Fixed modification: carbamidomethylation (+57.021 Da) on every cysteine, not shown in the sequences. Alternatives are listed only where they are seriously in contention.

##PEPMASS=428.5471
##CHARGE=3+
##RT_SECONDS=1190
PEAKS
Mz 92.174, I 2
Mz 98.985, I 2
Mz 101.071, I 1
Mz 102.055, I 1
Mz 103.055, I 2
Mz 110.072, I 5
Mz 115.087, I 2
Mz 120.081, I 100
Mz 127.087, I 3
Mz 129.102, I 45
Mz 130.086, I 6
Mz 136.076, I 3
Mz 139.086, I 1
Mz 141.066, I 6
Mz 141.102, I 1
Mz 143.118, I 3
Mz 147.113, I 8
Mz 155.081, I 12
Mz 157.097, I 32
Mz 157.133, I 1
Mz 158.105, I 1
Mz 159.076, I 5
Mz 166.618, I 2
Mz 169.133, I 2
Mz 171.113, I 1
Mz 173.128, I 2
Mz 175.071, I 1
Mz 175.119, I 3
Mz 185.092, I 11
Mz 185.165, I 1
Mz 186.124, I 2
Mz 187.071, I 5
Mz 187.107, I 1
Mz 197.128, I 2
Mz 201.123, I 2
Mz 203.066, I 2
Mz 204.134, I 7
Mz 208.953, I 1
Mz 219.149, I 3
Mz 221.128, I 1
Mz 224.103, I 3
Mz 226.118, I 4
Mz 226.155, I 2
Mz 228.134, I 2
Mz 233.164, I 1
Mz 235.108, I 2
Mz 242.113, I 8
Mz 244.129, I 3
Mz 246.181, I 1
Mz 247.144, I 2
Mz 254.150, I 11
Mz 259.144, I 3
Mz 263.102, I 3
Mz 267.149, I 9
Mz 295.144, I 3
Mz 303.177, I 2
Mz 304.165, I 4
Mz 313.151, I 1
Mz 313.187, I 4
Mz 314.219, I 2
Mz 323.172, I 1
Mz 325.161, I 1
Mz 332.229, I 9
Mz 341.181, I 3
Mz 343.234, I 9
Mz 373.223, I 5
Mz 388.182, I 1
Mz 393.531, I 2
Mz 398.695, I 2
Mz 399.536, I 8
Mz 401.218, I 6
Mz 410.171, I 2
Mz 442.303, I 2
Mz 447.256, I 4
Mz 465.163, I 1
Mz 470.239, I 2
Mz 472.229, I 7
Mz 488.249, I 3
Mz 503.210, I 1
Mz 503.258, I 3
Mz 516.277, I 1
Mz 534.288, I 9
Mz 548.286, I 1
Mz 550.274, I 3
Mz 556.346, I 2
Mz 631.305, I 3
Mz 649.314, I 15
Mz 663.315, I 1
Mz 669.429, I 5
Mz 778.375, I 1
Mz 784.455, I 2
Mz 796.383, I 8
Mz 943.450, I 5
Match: SPGVFFDSDKGK
Probability correct: 99%
Precursor mass error: +0.1 ppm | Bonds covered: 11 of 11 | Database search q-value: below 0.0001 | Source protein: DNA-directed RNA polymerase subunit beta (rpoB, B6ENR3) | Location: 152-163 | Species: Aliivibrio salmonicida | Measured neutral mass: 1282.619 Da
Fragment assignments: imm F = 120.081, internal PG-CO = 127.087, y1-H2O = 129.102, y1-NH3 = 130.086, y1 = 147.113, internal PG = 155.081, a2 = 157.097, y3-NH3²⁺ = 158.105, y3²⁺ = 166.618, internal DS-CO = 175.071, b2 = 185.092, y2-H2O = 186.124, y2-NH3 = 187.107, internal DS = 203.066, y2 = 204.134, internal VF-CO = 219.149, b3-H2O = 224.103, internal FD-CO = 235.108, b3 = 242.113, internal DK = 244.129, internal VF = 247.144, internal PGV = 254.150, internal FD = 263.102, internal FF-CO = 267.149, internal FF = 295.144, internal GVF = 304.165, a4 = 313.187, y3-H2O = 314.219, b4-H2O = 323.172, y6²⁺ = 325.161, y3 = 332.229, b4 = 341.181, internal SDKG = 388.182, y7²⁺ = 398.695, y11³⁺ = 399.536, internal PGVF = 401.218, internal FFD = 410.171, y4 = 447.256, internal FDSD = 465.163, b5-H2O = 470.239, y8²⁺ = 472.229, b5 = 488.249, y5-H2O = 516.277, y5 = 534.288, internal PGVFF = 548.286, y10²⁺ = 550.274, y6-H2O = 631.305, y6 = 649.314, internal PGVFFD = 663.315, y7-H2O = 778.375, y7 = 796.383, y8 = 943.450

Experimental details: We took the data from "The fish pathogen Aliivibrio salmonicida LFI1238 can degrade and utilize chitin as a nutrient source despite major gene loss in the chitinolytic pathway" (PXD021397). Sample origin: Aliivibrio salmonicida LFI1238. Sample conditions: strain: LFI1238; medium: minimal medium with 1% beta-chitin as sole carbon source; time: mid-exponential phase. Proteolytic enzyme: trypsin. Setup: Q Exactive, HCD.